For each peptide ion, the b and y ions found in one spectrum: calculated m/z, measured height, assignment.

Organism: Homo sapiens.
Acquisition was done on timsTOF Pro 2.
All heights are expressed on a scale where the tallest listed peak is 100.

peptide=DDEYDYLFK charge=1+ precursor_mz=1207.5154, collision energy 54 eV
407.265 100 y3+
570.329 55 y4+
638.194 38 b5+
848.419 42 y6+
914.341 63 b7+
977.461 55 y7+

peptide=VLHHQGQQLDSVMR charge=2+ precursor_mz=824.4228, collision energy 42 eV
350.219 60 b3+
492.260 47 y4+
607.287 58 y5+
615.336 70 b5+
672.358 70 b6+
720.371 100 y6+
848.429 43 y7+
976.488 51 y8+
1033.510 45 y9+
1041.559 44 b9+
1156.586 20 b10+
1161.568 21 y10+
1298.627 32 y11+

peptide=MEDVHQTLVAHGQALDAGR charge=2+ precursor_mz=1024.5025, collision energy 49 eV
303.178 73 y3+
376.117 79 b3+
418.204 100 y4+
602.326 67 y6+
612.245 93 b5+
730.384 74 y7+
740.303 68 b6+
787.406 65 y8+
841.351 66 b7+
924.465 57 y9+
995.502 71 y10+
1053.503 54 b9+
1094.570 64 y11+
1207.654 57 y12+
1308.702 34 y13+
1436.760 46 y14+

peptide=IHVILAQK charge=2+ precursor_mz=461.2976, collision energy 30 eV
251.150 34 b2+
346.208 28 y3+
350.219 100 b3+
459.293 41 y4+
463.303 74 b4+
572.377 71 y5+
576.387 44 b5+
647.424 33 b6+
671.445 56 y6+
775.482 47 b7+
808.504 20 y7+

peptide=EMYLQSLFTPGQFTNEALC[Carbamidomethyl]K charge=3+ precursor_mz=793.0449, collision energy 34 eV
307.143 35 y2+
420.228 26 y3+
424.154 52 b3+
491.265 57 y4+
491.737 52 y8++
537.238 36 b4+
555.766 68 y9++
620.307 29 y5+
632.803 100 y11++
665.296 19 b5+
683.327 41 y12++
734.350 17 y6+
752.328 16 b6+
756.861 59 y13++
835.398 49 y7+
865.412 21 b7+
920.949 77 y16++
982.466 53 y8+
1012.481 12 b8+
1110.525 21 y9+
1113.529 17 b9+
1167.546 17 y10+
1264.599 22 y11+

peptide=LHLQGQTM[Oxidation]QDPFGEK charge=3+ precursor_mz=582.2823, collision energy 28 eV
492.293 10 b4+
577.298 92 y5+
584.774 92 b10++
677.373 77 b6+
778.421 8 b7+
820.384 100 y7+
925.456 74 b8+
1168.542 31 b10+

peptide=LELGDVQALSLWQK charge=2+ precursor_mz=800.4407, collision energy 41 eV
243.134 100 b2+
356.218 43 b3+
461.251 27 y3+
528.266 31 b5+
574.335 39 y4+
627.335 67 b6+
661.367 50 y5+
774.451 43 y6+
826.430 40 b8+
845.488 50 y7+
939.515 34 b9+
973.547 67 y8+
1072.615 33 y9+
1187.642 31 y10+
1244.663 41 y11+
1357.747 15 y12+

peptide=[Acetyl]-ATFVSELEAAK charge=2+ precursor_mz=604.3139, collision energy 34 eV
362.171 31 b3+
531.314 37 y5+
548.271 49 b5+
660.356 38 y6+
747.388 100 y7+
790.398 52 b7+
846.457 84 y8+
1094.573 42 y10+

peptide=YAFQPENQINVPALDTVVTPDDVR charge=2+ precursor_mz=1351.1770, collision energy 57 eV
510.235 82 b4+
601.294 100 y5+
607.287 76 b5+
702.342 77 y6+
736.330 93 b6+
801.410 96 y7+
1091.516 60 b9+
1116.553 83 y10+
1205.559 58 b10+
1229.637 39 y11+
1304.627 50 b11+
1397.727 43 y13+
1472.717 30 b13+
1610.838 8 y15+

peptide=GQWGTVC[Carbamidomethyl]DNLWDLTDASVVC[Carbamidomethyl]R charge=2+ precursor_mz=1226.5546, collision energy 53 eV
186.087 30 b2+
372.167 36 b3+
429.188 25 b4+
434.218 100 y3+
530.236 42 b5+
533.286 29 y4+
620.318 40 y5+
629.304 19 b6+
691.356 56 y6+
789.335 29 b7+
806.383 19 y7+
907.430 15 y8+
1018.405 14 b9+
1020.514 22 y9+
1131.489 21 b10+
1135.541 22 y10+
1432.595 32 b12+
1434.705 15 y12+
1548.748 6 y13+

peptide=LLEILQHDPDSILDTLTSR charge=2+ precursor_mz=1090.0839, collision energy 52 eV
262.151 43 y2+
356.218 51 b3+
469.302 100 b4+
476.283 61 y4+
577.330 65 y5+
582.386 48 b5+
710.445 55 b6+
847.504 51 b7+
962.531 96 b8+
1005.557 49 y9+
1120.584 38 y10+
1174.610 35 b10+
1217.637 37 y11+
1332.664 63 y12+
1487.810 5 b13+

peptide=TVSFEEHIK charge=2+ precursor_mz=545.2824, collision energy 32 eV
260.197 33 y2+
397.256 32 y3+
526.298 25 y4+
655.341 38 y5+
693.309 10 b6+
802.409 43 y6+
830.368 25 b7+
889.441 100 y7+
988.510 16 y8+

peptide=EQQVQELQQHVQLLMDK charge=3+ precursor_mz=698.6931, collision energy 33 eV
386.167 33 b3+
492.271 52 y8++
556.300 52 y9++
676.871 100 y11++
741.393 18 y12++
747.407 29 y6+
805.422 61 y13++
846.475 32 y7+
854.956 47 y14++
918.985 21 y15++
974.483 42 b16++
983.534 10 y8+

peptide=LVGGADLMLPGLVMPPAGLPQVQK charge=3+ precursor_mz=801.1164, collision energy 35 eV
469.277 70 y9++
513.267 44 b6+
517.803 100 y10++
583.324 97 y11++
599.351 52 y5+
626.351 32 b7+
757.391 40 b8+
769.457 59 y7+
870.475 25 b9+
937.547 47 y9+
1034.599 62 y10+
1137.634 44 b12+
1236.702 32 b13+